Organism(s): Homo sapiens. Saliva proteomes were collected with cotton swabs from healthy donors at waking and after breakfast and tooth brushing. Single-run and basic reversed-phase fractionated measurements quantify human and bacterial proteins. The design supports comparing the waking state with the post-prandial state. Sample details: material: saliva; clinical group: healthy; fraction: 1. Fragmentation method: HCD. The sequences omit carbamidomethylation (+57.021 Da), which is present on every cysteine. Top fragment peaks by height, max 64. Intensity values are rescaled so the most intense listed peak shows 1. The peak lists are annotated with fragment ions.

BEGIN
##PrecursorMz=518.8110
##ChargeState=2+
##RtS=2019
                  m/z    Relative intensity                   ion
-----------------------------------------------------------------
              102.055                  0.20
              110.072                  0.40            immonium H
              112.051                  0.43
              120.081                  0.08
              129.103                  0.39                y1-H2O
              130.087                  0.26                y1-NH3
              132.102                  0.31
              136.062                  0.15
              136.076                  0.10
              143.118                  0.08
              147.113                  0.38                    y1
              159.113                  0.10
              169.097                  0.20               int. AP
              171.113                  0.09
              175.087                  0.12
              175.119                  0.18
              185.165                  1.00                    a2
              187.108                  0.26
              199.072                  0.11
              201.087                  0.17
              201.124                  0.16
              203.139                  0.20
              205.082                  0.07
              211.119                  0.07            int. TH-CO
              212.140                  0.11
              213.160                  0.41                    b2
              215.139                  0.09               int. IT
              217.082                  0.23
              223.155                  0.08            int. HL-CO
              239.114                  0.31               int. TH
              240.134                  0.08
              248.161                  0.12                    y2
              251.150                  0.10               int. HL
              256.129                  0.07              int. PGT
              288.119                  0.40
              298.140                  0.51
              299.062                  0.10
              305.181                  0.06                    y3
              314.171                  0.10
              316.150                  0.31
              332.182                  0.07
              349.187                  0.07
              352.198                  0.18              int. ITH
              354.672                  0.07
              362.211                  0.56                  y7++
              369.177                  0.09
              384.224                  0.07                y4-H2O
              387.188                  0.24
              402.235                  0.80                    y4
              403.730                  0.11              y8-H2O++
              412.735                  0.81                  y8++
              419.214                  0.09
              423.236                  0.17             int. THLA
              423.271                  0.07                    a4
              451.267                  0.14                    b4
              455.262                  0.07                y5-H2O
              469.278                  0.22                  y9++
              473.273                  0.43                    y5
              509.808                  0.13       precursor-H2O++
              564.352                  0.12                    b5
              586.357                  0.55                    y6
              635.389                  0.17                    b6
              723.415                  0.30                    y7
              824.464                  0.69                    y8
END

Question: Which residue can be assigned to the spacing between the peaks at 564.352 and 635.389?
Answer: The separation is 71.037, consistent with alanine (A) at residue mass 71.037.

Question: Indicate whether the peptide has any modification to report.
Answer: Nope.

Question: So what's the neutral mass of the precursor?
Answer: 1035.607 Da = 2 × (m/z − 1.00728).

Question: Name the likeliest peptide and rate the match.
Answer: VITHLAPGTK 99%